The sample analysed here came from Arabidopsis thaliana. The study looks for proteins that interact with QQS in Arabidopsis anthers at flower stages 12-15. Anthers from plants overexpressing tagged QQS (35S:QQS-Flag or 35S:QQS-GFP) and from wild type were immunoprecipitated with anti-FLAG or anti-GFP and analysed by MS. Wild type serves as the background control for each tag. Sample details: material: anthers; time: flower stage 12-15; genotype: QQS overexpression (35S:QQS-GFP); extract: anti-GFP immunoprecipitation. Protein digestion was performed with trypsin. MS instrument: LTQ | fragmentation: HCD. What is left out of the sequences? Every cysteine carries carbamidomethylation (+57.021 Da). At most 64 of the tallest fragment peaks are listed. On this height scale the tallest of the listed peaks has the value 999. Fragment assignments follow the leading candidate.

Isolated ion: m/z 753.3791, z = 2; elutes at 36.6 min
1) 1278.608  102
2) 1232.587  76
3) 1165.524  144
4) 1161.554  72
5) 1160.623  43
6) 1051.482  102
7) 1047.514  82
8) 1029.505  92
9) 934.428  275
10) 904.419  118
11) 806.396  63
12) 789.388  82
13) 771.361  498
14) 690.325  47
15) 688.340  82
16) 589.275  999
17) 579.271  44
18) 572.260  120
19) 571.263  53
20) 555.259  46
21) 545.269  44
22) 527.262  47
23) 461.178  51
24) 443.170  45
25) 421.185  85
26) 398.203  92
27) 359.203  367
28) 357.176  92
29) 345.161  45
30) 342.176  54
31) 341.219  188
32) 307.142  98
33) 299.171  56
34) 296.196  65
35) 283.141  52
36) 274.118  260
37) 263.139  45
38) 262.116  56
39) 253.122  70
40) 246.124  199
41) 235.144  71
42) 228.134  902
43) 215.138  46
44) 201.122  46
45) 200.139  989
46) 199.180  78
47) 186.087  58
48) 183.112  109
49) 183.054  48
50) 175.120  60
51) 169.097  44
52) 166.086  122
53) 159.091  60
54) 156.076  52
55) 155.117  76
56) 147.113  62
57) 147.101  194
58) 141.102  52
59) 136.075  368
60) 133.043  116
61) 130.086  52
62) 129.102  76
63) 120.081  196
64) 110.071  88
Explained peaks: 589.275 y5, 200.139 a2, 228.134 b2, 120.081 immonium F, 341.219 b3, 1165.524 y10, 904.419 y8, 133.043 immonium C(cam), 183.112 internal TV-H2O, 1278.608 y11, 1051.482 y9, 307.142 y2, 421.185 y3, 789.388 y7, 688.340 y6, 129.102 y1-H2O, 147.113 y1, 186.087 internal AN, 262.116 internal NF, 130.086 y1-NH3, 141.102 internal PA-CO, 283.141 internal PAN, 201.122 internal TV, 443.170 internal PANC, 169.097 internal PA
Interpretation: NIINFDTVPANCK
How sure: 90%
PTMs: only the fixed ones
Molecular formula: C65H104N18O21S
Calculated monoisotopic mass: 1504.7344 Da
Precursor mass error: +6.1 ppm
Intensity explained: 53%
Backbone bonds with an ion: 10 of 12
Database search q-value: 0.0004
Precursor neutral mass: 1504.744 Da
Peptide ends: one end was not made by the enzyme